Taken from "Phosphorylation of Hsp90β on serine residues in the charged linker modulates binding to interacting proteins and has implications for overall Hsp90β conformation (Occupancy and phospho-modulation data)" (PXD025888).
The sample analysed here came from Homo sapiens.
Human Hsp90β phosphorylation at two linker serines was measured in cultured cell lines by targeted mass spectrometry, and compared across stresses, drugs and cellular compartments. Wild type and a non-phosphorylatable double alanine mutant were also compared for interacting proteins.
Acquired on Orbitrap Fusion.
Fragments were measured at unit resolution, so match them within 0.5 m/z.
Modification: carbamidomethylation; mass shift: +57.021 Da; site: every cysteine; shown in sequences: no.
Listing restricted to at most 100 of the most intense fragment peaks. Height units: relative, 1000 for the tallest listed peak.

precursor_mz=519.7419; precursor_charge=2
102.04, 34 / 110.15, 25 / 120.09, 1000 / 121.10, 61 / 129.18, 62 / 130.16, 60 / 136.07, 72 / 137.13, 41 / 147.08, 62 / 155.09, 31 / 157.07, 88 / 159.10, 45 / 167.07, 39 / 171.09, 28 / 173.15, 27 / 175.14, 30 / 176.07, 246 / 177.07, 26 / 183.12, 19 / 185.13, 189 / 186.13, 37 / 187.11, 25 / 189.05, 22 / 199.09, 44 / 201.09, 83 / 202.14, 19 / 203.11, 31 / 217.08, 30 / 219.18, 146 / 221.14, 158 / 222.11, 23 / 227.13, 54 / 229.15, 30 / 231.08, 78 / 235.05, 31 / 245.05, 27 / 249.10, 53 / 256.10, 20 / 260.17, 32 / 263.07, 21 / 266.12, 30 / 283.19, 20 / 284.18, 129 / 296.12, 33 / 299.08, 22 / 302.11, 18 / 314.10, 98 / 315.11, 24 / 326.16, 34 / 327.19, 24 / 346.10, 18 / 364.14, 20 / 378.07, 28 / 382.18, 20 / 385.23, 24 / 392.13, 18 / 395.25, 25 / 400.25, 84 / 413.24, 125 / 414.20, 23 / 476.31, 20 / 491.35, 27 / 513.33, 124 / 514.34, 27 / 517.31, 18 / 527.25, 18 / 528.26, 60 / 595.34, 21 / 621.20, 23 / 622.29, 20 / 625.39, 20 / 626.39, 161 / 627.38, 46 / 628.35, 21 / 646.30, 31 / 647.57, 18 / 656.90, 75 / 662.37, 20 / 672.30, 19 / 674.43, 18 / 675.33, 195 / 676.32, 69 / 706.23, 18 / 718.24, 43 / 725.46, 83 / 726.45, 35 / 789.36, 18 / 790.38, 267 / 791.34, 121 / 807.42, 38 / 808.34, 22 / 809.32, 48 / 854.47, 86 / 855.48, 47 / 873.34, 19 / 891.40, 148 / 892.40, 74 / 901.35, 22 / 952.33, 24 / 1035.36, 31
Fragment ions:
185.13: y1
221.14: a2
231.08: b2-H2O
249.10: b2
284.18: y2
346.10: b3-H2O
364.14: b3
395.25: y3-H2O
413.24: y3
414.20: y3 isotope
528.26: y4
626.39: b5
627.38: b5 isotope
675.33: y5
676.32: y5 isotope
790.38: y6
791.34: y6 isotope
854.47: b7
855.48: b7 isotope
891.40: y7
892.40: y7 isotope
Best match: FTDFDEVR[Label:13C(6)15N(4)]
P(correct): 0.99
Alternatives: none
Bonds covered: 7 of 7; Observed mass: 1037.469 Da